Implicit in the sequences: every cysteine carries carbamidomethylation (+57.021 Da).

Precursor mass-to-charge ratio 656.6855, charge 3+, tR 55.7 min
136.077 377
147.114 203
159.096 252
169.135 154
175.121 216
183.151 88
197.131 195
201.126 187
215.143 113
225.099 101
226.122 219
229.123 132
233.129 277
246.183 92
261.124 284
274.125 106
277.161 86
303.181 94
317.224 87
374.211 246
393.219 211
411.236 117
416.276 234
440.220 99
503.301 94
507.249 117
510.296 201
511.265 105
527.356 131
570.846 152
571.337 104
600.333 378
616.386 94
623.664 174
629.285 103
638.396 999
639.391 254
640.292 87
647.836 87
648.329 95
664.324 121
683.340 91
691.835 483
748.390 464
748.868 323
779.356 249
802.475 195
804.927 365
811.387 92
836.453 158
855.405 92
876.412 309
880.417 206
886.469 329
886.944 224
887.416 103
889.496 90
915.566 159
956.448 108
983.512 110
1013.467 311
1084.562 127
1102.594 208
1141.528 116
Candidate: VPYLIAGIQHGCQDIGAR
Reliability: good, 90%
Other possibilities: -
Modifications: only the fixed ones; Theoretical neutral mass: 1967.0047 Da; Explained intensity: 30%; Cleavages seen: 10 of 17; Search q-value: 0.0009; Measured neutral mass: 1967.035 Da; Termini: one end was not made by the enzyme; Residues the ladder does not order: A6-I8, G11-I15, G16-A17
Fragment ions: 175.121 = y1 +R, 303.181 = y3 +GA, 876.412 = y8, 1013.467 = y9 +H, 1141.528 = y10 +Q, 691.835 = y13^2 +AGI, 748.390 = y14^2 +I, 804.927 = y15^2 +L, 623.664 = y17^3 +PY, 197.131 = b2 +VP, 639.391 = b6-H2O, 169.135 = a2, 374.211 = int PYL, 136.077 = immonium Y

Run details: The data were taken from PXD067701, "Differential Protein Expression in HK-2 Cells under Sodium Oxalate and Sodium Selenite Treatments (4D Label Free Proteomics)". The sample was sourced from Homo sapiens. Sample details: strain: HK-2; material: cells; treatment: sodium oxalate. Digest: trypsin. Data were collected with HCD fragmentation on Q Exactive.